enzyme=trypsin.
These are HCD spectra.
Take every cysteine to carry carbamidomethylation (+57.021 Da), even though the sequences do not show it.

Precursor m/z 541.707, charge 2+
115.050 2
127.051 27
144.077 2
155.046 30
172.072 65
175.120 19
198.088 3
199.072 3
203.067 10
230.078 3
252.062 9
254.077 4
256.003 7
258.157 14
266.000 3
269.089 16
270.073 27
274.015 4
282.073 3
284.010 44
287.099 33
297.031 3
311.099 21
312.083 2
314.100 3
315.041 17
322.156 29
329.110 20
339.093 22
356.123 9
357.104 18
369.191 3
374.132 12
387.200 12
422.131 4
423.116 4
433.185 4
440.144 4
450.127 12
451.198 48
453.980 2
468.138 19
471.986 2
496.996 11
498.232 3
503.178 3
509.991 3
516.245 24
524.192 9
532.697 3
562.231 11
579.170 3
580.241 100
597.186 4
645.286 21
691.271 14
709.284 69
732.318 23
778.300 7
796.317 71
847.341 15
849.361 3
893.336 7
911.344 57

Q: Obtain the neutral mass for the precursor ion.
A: 1081.399 Da, which is the difference m/z − 1.00728 multiplied by 2.

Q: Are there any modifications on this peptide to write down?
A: Yes. Present: oxidation on M8.

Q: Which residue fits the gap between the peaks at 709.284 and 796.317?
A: Between the peaks lies a gap of 87.033, matching serine (S), for which the residue mass is 87.032.

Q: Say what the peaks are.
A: 175.120 y1 +R | 322.156 y2 +M(ox) | 451.198 y3 +E | 580.241 y4 +E | 709.284 y5 +E | 796.317 y6 +S | 911.344 y7 +D | 172.072 b2 +GN | 287.099 b3 +D | 374.132 b4 +S | 503.178 b5 +E | 258.157 y2-CH4SO | 387.200 y3-CH4SO | 433.185 y3-H2O | 516.245 y4-CH4SO | 562.231 y4-H2O | 645.286 y5-CH4SO | 691.271 y5-H2O | 732.318 y6-CH4SO | 778.300 y6-H2O | 847.341 y7-CH4SO | 893.336 y7-H2O | 155.046 b2-NH3 | 269.089 b3-H2O | 270.073 b3-NH3 | 356.123 b4-H2O | 357.104 b4-NH3 | 144.077 a2 | 532.697 prec-H2O^2+ | 203.067 int. DS | 230.078 int. ND

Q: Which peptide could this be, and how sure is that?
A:
1. GNDSEEEM(ox)R (prob. 99%)

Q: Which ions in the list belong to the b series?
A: b2, b3, b4 and b5.

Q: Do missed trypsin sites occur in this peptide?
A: None were missed.

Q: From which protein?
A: Macrophage scavenger receptor types I and II (MSR1, P21757), residues 101 to 109.

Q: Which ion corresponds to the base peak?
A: The peak at m/z 580.241 belongs to y4, i.e. the last 4 residues (EEMR), charge 1+.